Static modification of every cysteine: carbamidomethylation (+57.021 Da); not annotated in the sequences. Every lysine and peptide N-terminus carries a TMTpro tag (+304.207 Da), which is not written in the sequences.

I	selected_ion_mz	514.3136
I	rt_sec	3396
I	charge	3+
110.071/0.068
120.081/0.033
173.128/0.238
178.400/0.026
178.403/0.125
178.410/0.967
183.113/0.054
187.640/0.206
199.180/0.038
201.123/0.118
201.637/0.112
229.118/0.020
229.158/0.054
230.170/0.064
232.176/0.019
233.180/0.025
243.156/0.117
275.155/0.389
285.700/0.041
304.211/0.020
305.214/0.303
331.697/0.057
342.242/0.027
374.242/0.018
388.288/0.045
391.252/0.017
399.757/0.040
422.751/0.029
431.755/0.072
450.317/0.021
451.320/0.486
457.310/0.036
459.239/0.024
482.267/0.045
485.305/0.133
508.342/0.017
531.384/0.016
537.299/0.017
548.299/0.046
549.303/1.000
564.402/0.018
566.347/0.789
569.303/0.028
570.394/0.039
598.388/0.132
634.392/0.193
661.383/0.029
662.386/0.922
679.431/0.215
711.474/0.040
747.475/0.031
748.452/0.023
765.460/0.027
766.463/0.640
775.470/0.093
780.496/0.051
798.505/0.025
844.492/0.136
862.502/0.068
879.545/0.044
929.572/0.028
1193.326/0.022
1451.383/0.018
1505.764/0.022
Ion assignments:
b2: 549.303
b3: 662.386
y2: 566.347
y4: 766.463
y1: 451.320
cleaved tag: 305.214
IS-28 internal: 173.128
y3: 679.431
a3: 634.392
b5-18: 844.492
b2-64: 485.305
b3-64: 598.388
IS internal: 201.123
b4: 775.470
b5: 862.502
IS-18 internal: 183.113
y5: 879.545
b4-64: 711.474
a4: 747.475
b5-64: 798.505
y4-18: 748.452
LD internal: 229.118
Sequences that fit:
#1 PM(ox)LISLDK (prob. 99%)
Modified residues: oxidation on M2
Elemental formula: C57[13C]14H123N11[15N]4O19S
Calculated mass: 1539.9191 Da
Matched intensity: 65%
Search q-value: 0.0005
Protein's organism: Homo sapiens
Order not shown by the fragments: P1-M2

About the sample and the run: Species sampled: Homo sapiens. Conditions of this sample: strain: HCT116; material: cell lysate; extract: soluble fraction after 48-58 °C heat gradient; multiplexed treatments: water control, O-acetyl-ADP-ribose, ADP-ribose, nicotinamide, NAD, AMP (1 mM each). The protein sample was treated with trypsin for digestion. The spectra come from Orbitrap Fusion Lumos, and fragmentation was by HCD.